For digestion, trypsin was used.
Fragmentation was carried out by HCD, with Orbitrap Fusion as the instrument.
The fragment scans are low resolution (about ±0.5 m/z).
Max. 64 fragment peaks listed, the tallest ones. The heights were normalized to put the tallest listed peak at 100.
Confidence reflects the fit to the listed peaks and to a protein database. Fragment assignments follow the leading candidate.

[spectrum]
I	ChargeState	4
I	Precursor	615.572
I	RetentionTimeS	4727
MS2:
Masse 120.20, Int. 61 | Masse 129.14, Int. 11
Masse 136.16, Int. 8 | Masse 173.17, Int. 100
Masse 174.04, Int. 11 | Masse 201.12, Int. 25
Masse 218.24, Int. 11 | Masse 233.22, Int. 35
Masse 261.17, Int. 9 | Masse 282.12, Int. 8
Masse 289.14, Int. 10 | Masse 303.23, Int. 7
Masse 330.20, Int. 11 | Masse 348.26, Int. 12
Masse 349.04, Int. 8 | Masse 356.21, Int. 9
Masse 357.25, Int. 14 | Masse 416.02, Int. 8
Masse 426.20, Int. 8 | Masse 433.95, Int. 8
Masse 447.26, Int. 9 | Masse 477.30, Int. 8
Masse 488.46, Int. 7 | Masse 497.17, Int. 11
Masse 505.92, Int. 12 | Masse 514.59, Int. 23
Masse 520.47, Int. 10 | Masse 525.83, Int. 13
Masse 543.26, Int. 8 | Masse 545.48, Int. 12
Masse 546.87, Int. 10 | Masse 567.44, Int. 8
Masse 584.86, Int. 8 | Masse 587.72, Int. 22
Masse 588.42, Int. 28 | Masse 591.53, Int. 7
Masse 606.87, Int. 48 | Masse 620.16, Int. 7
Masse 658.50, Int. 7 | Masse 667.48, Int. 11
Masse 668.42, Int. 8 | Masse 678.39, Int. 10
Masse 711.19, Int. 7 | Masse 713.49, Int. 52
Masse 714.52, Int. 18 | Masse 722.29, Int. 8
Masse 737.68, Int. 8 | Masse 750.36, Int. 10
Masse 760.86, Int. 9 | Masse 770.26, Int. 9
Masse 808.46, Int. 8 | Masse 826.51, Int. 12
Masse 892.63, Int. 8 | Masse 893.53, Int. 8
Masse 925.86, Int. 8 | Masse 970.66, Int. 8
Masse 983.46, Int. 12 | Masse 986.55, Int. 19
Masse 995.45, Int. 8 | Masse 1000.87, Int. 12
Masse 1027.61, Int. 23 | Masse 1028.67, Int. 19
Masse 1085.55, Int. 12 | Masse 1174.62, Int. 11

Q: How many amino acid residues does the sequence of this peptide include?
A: 23 amino acid residues.

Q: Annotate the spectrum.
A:
mz,ion
218.24,y2 +AK
289.14,y3 +A
426.20,y4 +H
713.49,y7 +SEA
357.25,y7(2+)
826.51,y8 +L
970.66,y10 +GS
1027.61,y11 +G
514.59,y11(2+)
1174.62,y12 +F
587.72,y12(2+)
201.12,b2 +TV
348.26,b3 +F
1085.55,b9
543.26,b9(2+)
129.14,y1-H2O
330.20,b3-H2O
173.17,a2
667.48,a6 or y19(3+)
808.46,y8-H2O or b15-H2O(2+)
120.20,immonium F
714.52,y7 13C

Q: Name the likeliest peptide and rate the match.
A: {"TVFLFSKDFTVFGGSLSEAHAAK": "99%"}

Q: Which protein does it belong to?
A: Propionyl-CoA carboxylase beta chain (pccB, A0A2N9AH25), residues 85 to 107 (other genes whose proteins hold it: 1).

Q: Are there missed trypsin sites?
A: 1; cleavage was missed after K7.